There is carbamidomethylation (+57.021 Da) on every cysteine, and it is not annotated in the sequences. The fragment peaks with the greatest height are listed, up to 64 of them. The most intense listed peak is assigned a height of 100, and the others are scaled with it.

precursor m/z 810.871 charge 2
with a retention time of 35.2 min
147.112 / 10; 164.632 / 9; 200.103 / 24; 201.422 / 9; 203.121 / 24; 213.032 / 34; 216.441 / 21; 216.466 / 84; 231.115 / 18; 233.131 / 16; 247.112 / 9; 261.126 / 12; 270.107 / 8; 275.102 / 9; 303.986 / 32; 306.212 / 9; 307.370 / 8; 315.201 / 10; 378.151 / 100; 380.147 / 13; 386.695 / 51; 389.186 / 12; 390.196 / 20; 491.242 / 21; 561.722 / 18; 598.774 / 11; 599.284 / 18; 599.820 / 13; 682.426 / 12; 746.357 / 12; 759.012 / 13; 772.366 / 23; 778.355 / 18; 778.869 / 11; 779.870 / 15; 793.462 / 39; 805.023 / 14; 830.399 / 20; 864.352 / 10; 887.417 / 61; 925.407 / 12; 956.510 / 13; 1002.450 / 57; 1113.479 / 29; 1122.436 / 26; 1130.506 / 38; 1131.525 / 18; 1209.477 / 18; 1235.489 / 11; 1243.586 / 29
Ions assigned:
y1 +K	147.112
y4 +GAD	390.196
y8	830.399
y9 +G	887.417
y10 +D	1002.450
y12 +IQ	1243.586
b2 +MV	231.115
b3 +M[Oxidation]	378.151
b4 +I	491.242
b10	1130.506
b10-NH3	1113.479
a2	203.121
p-CH4SO^2	778.869
DGP internal	270.107
M[Oxidation]IQ internal	389.186
Shortlist:
- MVM[Oxidation]IQDGPQNTGADK (favoured)
- M[Oxidation]VMIQDGPQNTGADK (outside chance)
The peaks do not settle the modification site.
Protein's organism: Bos taurus

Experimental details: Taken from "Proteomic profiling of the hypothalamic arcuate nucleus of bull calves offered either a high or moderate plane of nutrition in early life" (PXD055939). Sample: Bos taurus. The sample: material: hypothalamic arcuate nucleus. The proteins were cleaved with trypsin. Instrument and fragmentation method: Q Exactive HF, HCD.